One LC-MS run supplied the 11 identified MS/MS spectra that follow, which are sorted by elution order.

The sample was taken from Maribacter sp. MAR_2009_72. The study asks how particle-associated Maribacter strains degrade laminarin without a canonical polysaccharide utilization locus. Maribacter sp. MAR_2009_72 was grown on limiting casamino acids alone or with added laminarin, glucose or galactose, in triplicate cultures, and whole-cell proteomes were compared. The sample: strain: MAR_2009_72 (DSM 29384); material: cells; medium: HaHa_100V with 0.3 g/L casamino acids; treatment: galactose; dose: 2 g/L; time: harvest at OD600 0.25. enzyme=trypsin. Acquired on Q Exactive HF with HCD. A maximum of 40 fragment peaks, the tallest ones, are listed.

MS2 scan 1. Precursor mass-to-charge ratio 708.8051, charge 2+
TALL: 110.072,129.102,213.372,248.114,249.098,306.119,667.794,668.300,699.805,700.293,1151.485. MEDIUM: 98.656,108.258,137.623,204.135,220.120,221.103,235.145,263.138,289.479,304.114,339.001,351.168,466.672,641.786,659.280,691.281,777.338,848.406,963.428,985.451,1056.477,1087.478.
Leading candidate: QHGMSYSQFM[Oxidation]GK
Certainty: 90%
Stretches of unproven order: Q1-H2, G3-M4, S5-F9, G11-K12
Fragment assignments:
ion	m/z
y2	204.135
y3	351.168
y8	963.428
y10	1151.485
y1-H2O	129.102
b2-H2O	248.114
b2-NH3	249.098
b3-NH3	306.119
parent-H2O++	699.805
parent-NH3++	700.293
immonium H	110.072

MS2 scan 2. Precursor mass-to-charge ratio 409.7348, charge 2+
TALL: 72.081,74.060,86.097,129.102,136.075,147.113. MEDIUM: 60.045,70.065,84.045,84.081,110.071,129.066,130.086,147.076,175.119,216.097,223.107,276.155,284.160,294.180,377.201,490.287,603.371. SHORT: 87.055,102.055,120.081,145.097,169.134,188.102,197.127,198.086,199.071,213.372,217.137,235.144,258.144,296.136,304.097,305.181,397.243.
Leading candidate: TNLLTEK
Certainty: 99%
Stretches of unproven order: T1-N2
Fragment assignments:
ion	m/z
y1	147.113
y2	276.155
y3	377.201
y4	490.287
y5	603.371
b2	216.097
y1-H2O	129.102
y1-NH3	130.086
y2-H2O	258.144
b2-H2O	198.086
b2-NH3	199.071
a1	74.060
a2	188.102
immonium E-H2O	84.045
immonium K-NH3	84.081
immonium L/I	86.097
immonium N	87.055
immonium E	102.055

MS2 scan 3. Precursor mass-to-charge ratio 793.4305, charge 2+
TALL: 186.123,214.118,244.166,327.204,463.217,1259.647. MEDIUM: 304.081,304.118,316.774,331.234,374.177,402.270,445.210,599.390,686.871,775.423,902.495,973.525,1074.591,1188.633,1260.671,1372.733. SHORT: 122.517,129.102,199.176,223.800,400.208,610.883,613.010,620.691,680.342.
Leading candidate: NVLANTATSDGKGLPK
Certainty: 99%
Stretches of unproven order: N1-V2, T8-D10, G11-L14, P15-K16
Fragment assignments:
ion	m/z
y2	244.166
y6	599.390
y9	902.495
y10	973.525
y11	1074.591
y12	1188.633
y13	1259.647
y14	1372.733
y14++	686.871
b2	214.118
b3	327.204
y1-H2O	129.102
a2	186.123

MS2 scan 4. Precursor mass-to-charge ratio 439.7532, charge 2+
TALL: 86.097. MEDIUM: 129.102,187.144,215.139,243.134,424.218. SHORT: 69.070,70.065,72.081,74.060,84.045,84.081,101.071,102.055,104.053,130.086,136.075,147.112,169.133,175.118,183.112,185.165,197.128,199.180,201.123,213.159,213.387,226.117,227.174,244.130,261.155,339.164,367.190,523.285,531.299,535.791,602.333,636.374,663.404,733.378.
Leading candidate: IEIVYNK
Certainty: 99%
Stretches of unproven order: I1-E2
Fragment assignments:
ion	m/z
y1	147.112
y2	261.155
y3	424.218
y4	523.285
y5	636.374
b2	243.134
y1-H2O	129.102
y1-NH3	130.086
y2-NH3	244.130
a2	215.139
internal-IV-CO	185.165
internal-IV	213.159
immonium V	72.081
immonium E-H2O	84.045
immonium K-NH3	84.081
immonium L/I	86.097
immonium E	102.055
immonium Y	136.075

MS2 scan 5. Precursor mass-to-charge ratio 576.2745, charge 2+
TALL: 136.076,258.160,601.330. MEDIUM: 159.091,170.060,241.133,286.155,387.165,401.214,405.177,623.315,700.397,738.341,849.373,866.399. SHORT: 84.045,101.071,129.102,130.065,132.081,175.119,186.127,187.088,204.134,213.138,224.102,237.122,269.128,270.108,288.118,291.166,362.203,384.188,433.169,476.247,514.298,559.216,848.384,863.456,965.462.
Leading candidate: WVQDFNASGK
Certainty: 90%
Stretches of unproven order: G9-K10
Fragment assignments:
ion	m/z
y2	204.134
y3	291.166
y4	362.203
y5	476.247
y6	623.315
y7	738.341
y8	866.399
y9	965.462
b2	286.155
y1-H2O	129.102
y8-H2O	848.384
y8-NH3	849.373
a2	258.160
immonium Q-NH3	84.045
immonium Q	101.071
immonium W	159.091
Another precursor seems to contribute: EGTYVSIPER, charge 2, m/z 575.79; its peaks: y1 175.119, b3 288.118, y3 401.214, y4 514.298, y5 601.330, y6 700.397, y7 863.456

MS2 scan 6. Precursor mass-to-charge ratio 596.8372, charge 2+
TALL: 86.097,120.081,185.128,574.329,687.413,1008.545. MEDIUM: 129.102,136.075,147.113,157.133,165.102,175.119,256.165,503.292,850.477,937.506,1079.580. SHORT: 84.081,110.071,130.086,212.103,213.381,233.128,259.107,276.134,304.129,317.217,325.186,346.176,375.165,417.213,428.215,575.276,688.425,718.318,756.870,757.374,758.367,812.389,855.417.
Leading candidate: IAASYLANTLR
Certainty: 99%
Stretches of unproven order: N8-L10
Fragment assignments:
ion	m/z
y1	175.119
y4	503.292
y5	574.329
y6	687.413
y7	850.477
y8	937.506
y9	1008.545
y10	1079.580
b2	185.128
b3	256.165
b4-H2O	325.186
a2	157.133
immonium L/I	86.097
immonium Y	136.075

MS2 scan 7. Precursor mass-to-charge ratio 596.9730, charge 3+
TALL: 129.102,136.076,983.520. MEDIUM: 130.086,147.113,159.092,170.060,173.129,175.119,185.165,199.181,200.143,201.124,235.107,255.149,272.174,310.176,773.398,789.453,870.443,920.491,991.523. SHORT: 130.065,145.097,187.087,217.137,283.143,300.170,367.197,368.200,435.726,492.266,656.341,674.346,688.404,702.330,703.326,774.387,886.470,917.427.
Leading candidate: WLTANGYPGYLKDYK
Certainty: 90%
Stretches of unproven order: W1-L2, T3-Y7, G9-D13
Fragment assignments:
ion	m/z
y1	147.113
y2	310.176
y7	886.470
y8	983.520
y8++	492.266
b2	300.170
y1-H2O	129.102
y1-NH3	130.086
b12-NH3++	674.346
a2	272.174
immonium Y	136.076
immonium W	159.092

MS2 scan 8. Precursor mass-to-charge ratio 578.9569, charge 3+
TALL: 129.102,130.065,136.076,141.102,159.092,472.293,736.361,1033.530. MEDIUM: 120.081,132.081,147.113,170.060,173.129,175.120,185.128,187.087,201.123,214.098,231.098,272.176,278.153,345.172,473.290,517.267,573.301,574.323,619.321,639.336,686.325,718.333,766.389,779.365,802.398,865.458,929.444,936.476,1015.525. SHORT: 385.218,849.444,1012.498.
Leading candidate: WWTEVPSIYTSHTK
Certainty: 99%
Stretches of unproven order: W1-V5, T10-S11, H12-T13
Fragment assignments:
ion	m/z
y1	147.113
y3	385.218
y5	573.301
y6	736.361
y7	849.444
y8	936.476
y9	1033.530
y9++	517.267
y1-H2O	129.102
y9-H2O	1015.525
a2	345.172
internal-SI-CO	173.129
internal-SI	201.123
internal-TE	231.098
immonium Y	136.076
immonium W	159.092

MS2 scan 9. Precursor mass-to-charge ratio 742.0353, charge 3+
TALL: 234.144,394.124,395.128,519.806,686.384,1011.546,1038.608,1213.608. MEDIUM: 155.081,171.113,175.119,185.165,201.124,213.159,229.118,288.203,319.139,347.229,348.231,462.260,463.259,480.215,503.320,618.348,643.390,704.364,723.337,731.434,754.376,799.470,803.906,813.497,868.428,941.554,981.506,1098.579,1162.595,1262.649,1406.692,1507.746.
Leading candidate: GIENGFVTGSSSDELIDLKDK
Certainty: 90%
Stretches of unproven order: G1-I2, E3-F6, G9-S10, S11-L15, L18-K21
Fragment assignments:
ion	m/z
y4	503.320
y5	618.348
y6	731.434
y11	1262.649
y13	1406.692
y14	1507.746
y14++	754.376
y15++	803.906
b2	171.113
y16-H2O++	868.428
internal-NGF	319.139

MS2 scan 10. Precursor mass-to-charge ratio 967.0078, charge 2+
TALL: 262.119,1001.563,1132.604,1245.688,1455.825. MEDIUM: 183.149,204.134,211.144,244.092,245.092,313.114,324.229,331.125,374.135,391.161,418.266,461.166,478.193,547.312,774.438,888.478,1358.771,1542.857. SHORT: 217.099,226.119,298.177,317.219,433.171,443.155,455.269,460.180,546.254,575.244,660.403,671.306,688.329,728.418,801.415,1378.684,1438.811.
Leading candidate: FNESPIIMLNNLETLGK
Certainty: 99%
Stretches of unproven order: F1-N2, N11-L12, G16-K17
Fragment assignments:
ion	m/z
y2	204.134
y3	317.219
y4	418.266
y5	547.312
y7	774.438
y8	888.478
y9	1001.563
y10	1132.604
y11	1245.688
y12	1358.771
y13	1455.825
y13++	728.418
y14	1542.857
b2	262.119
b3	391.161
b4	478.193
b5	575.244
b6	688.329
b7	801.415
y13-NH3	1438.811
b2-NH3	245.092
b3-NH3	374.135
b4-H2O	460.180
b4-NH3	461.166
b6-NH3	671.306
internal-PI-CO	183.149
internal-PI	211.144
internal-NE	244.092
internal-SPI	298.177
internal-NES-H2O	313.114
internal-PII	324.229
internal-NES	331.125
internal-PIIM	455.269

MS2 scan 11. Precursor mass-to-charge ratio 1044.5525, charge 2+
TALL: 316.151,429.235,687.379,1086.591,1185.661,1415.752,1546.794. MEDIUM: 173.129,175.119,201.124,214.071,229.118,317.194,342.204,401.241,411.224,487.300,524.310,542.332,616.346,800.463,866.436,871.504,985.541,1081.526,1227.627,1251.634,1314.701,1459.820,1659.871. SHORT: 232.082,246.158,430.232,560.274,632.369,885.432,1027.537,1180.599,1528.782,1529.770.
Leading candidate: SIDIIMTEVTNAIAEGLAAR
Certainty: 99%
Stretches of unproven order: S1-I2, G16-L17
Fragment assignments:
ion	m/z
y1	175.119
y2	246.158
y3	317.194
y5	487.300
y6	616.346
y7	687.379
y8	800.463
y9	871.504
y10	985.541
y11	1086.591
y12	1185.661
y13	1314.701
y14	1415.752
y15	1546.794
y16	1659.871
b2	201.124
b3	316.151
b4	429.235
y15-H2O	1528.782
y15-NH3	1529.770
b4-H2O	411.224
b5-H2O	524.310
b8-H2O	885.432
a2	173.129
a4	401.241
internal-ID	229.118
internal-IDI	342.204